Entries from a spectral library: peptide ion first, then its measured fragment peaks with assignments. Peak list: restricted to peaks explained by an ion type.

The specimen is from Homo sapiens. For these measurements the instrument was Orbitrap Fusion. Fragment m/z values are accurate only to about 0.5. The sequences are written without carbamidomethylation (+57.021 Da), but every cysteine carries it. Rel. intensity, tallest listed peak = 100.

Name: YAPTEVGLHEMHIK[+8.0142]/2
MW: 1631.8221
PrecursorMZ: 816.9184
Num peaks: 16
155.11 18 y1
207.13 26 a2
235.12 49 b2
251.11 33 y2-NH3
268.18 21 y2
405.22 27 y3
536.30 18 y4
651.54 22 y11(2+)
665.42 22 y5
700.13 100 y12(2+)
802.35 32 y6
972.43 59 y8
973.48 19 y8 iso1
1071.55 27 y9
1200.60 18 y10
1301.58 20 y11
Posterior probability: 99%

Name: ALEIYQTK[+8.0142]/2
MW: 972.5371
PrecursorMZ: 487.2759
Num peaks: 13
136.10 26 Imm-Y
155.09 19 y1
157.10 100 a2
185.09 54 b2
238.14 8 y2-H2O
256.15 24 y2
314.10 9 b3
366.17 15 y3-H2O
367.15 19 y3-NH3
384.21 14 y3
547.24 27 y4
660.36 16 y5
789.41 18 y6
Posterior probability: 99%

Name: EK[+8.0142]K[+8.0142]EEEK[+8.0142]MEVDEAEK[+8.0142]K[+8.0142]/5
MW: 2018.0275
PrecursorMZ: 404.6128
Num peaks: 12
266.12 38 b2
291.20 86 y2
384.20 41 b3-H2O
402.18 100 b3
420.26 41 y3
482.33 35 y8(2+)
491.31 79 y4
492.24 25 y4 iso1
584.37 60 b9-H2O(2+)
620.23 57 y5
735.38 70 y6
771.31 26 b6-H2O
Posterior probability: 99%

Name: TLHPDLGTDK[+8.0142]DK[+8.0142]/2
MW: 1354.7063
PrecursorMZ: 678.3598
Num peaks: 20
137.12 28 y1-H2O
155.09 14 y1
187.15 19 a2
252.14 8 y2-H2O
270.10 17 y2
334.18 21 b3-H2O
352.17 84 b3
353.17 14 b3 iso1
406.26 15 y3
502.89 18 y9(2+)
562.47 31 y10-H2O(2+)
571.32 29 y10(2+)
669.25 33 parent-H2O(2+)
774.46 11 y7-H2O
792.42 29 y7
793.44 9 y7 iso1
907.48 12 y8
986.51 18 y9-H2O
1004.52 100 y9
1005.51 47 y9 iso1
Posterior probability: 99%

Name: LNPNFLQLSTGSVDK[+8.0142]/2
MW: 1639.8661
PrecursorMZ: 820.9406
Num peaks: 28
137.12 44 y1-H2O
155.13 33 y1
211.18 39 b2-NH3
228.12 37 b2
270.16 34 y2
369.27 27 y3
456.18 28 y4
513.23 31 y5
569.17 19 b5-NH3
614.31 37 y6
701.36 85 y7
702.38 16 y7 iso1
707.60 72 y13(2+)
814.42 94 y8
815.36 34 y8 iso1
924.44 23 y9-H2O
925.45 75 y9-NH3
926.52 25 y9-NH3 iso1
942.49 88 y9
943.48 25 y9 iso1
1055.53 100 y10
1056.52 49 y10 iso1
1202.60 68 y11
1203.55 36 y11 iso1
1316.61 34 y12
1317.56 20 y12 iso1
1413.68 48 y13
1414.73 28 y13 iso1
Posterior probability: 99%